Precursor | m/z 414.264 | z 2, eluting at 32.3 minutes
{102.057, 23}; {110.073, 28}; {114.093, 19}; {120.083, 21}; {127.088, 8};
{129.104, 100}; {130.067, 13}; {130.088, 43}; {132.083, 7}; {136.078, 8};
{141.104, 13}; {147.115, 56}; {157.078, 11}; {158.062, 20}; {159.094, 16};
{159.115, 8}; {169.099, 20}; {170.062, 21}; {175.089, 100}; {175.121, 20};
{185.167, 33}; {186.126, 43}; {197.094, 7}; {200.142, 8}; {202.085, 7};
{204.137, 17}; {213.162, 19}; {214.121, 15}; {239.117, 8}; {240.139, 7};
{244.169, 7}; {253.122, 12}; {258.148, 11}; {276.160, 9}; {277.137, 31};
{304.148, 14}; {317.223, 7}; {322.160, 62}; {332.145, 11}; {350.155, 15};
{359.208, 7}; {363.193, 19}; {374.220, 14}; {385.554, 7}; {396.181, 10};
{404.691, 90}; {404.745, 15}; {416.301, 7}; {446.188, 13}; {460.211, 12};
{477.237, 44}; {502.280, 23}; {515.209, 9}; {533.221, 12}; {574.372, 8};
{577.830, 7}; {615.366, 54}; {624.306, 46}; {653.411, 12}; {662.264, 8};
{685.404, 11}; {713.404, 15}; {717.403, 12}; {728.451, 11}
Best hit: VLLQAQR
Confidence in the match: very likely
Not ruled out: none
Modifications: none
Molecular formula: C36H66N12O10
Monoisotopic mass: 826.5025 Da
Matched intensity: 14%
From protein: Phosphate/phosphite/phosphonate ABC transporter substrate-binding protein (RAK27_07230, A0AAW9JT57)
Position in protein: 114-120
Taxon: Carnobacterium maltaromaticum
Measured neutral mass: 826.513 Da
Fragment annotation: y1 at 175.121, y3 at 374.220, y4 at 502.280, y5 at 615.366, y6 at 728.451, b2 at 213.162, b6 at 653.411, a2 at 185.167

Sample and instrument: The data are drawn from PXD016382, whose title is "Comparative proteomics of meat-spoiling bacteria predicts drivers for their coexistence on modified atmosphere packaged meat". Recorded for this sample: material: bacterial cells; medium: meat simulation medium; time: exponential growth phase. The protease here was trypsin. Measured on Q Exactive HF-X (HCD).